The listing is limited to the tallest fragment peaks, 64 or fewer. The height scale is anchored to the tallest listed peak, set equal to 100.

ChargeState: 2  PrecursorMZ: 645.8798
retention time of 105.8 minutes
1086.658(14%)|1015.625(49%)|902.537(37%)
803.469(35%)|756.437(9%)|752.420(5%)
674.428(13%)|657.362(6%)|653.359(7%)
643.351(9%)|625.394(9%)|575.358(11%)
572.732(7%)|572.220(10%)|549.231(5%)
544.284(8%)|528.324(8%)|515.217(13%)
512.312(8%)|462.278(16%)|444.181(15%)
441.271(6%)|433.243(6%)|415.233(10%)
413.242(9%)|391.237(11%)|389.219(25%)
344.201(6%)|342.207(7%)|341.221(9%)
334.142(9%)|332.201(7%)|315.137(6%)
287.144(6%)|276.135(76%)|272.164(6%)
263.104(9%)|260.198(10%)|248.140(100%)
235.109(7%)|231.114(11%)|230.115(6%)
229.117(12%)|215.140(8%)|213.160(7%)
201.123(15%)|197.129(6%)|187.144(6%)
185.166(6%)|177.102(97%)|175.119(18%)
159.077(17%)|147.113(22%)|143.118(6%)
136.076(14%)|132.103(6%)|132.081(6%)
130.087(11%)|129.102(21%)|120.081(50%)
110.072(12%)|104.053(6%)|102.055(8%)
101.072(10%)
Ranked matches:
1. (cam)-FALVEVIAMIK	85%
Modified residues: carbamidomethylation on the N-terminus
Elemental formula: C61H103N13O15S
Monoisotopic mass: 1289.7417 Da
Bonds covered: 10 of 10
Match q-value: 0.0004
Species: Homo sapiens
Measured neutral mass: 1289.745 Da
Explained peaks:
248.140: a_2
177.102: a_1
276.135: b_2
120.081: imm(F)
1015.625: y_9
902.537: y_8
803.469: y_7
389.219: b_3
147.113: y_1
129.102: y_1-H2O
462.278: y_4
201.123: int(VE-CO)
1086.658: y_10
674.428: y_6
229.117: int(VE)
575.358: y_5
130.087: y_1-NH3
391.237: y_3
260.198: y_2
413.242: int(ALVE)
102.055: imm(E)
213.160: int(LV)
185.166: int(LV-CO)
441.271: int(LVEV)
104.053: imm(M)

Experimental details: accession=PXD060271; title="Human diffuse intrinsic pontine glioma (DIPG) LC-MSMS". The sample analysed here came from Homo sapiens. Sample conditions: material: cells; extract: anti-Flag immunoprecipitation. Protease for the digest: trypsin. Spectra were acquired by HCD fragmentation; the instrument was Q Exactive HF.